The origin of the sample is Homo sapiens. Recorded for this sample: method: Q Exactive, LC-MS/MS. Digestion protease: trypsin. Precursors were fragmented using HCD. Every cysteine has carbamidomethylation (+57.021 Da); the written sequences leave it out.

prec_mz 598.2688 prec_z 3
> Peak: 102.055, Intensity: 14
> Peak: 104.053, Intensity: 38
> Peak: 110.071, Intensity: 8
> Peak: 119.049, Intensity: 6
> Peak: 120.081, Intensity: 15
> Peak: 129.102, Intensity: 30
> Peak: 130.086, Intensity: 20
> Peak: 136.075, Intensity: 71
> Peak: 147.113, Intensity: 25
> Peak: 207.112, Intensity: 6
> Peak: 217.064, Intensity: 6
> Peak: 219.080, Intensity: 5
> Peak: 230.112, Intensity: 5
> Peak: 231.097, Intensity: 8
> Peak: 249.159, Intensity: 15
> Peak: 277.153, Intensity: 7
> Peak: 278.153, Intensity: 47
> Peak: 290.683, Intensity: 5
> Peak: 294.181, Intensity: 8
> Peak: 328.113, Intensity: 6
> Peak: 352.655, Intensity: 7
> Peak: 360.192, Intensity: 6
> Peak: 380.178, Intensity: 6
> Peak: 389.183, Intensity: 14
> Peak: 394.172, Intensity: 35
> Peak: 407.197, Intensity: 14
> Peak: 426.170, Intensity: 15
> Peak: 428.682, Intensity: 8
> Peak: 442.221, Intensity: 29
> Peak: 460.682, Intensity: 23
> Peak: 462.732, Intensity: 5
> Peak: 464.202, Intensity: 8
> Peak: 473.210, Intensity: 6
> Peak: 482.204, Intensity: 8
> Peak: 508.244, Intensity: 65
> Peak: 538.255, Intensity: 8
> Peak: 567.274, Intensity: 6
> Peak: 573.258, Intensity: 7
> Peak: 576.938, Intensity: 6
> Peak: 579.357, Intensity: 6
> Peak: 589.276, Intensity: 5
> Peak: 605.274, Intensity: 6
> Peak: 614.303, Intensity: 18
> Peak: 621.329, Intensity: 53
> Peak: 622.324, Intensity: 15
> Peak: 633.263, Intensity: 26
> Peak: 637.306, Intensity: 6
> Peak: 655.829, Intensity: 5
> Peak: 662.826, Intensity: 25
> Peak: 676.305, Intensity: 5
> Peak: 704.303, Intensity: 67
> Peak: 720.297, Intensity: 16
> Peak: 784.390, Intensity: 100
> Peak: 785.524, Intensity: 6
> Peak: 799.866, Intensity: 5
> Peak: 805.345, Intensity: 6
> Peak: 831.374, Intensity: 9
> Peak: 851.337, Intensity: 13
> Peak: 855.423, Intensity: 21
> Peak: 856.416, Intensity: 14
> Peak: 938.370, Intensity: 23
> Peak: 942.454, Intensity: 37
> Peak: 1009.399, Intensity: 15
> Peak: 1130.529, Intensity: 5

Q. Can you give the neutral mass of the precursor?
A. 1791.785 Da. Working: subtract the proton mass 1.00728 from the m/z, then multiply by 3.

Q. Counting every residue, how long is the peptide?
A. 15 residues long.

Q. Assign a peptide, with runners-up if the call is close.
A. MSREEAM[+15.9949]SAYITEMK (prob. 99%)

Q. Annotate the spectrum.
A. y_6 (784.390), immonium Y (136.075), b_6 (704.303), y_4 (508.244), y_5 (621.329), y_2 (278.153), immonium M (104.053), y_8 (942.454), y_1-H2O (129.102), b_5 (633.263), y_1 (147.113), b_8-H2O++ (460.682), b_8 (938.370), y_7 (855.423), y_1-NH3 (130.086), internal-YI-CO (249.159), b_9 (1009.399), b_7++ (426.170), y_3-H2O (389.183), y_3 (407.197), immonium E (102.055), b_7 (851.337), y_14++ (831.374), internal-TE (231.097), internal-YI (277.153), b_6++ (352.655), a_5 (605.274), parent-CH4SO+++ (576.938), a_6 (676.305), b_2 (219.080), y_8-H2O++ (462.732)

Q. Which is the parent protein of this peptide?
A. Acyl-CoA-binding domain-containing protein 4 (ACBD4, Q8NC06), residues 79 to 93.

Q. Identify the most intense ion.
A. The peak at m/z 784.390 is assigned to y_6, which represents the last 6 residues (YITEMK), charge 1+.

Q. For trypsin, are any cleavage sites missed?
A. Yes, 1: after R3.

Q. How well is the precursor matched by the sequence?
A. The calculated value is m/z 598.2687, and the resulting error is +0.2 ppm.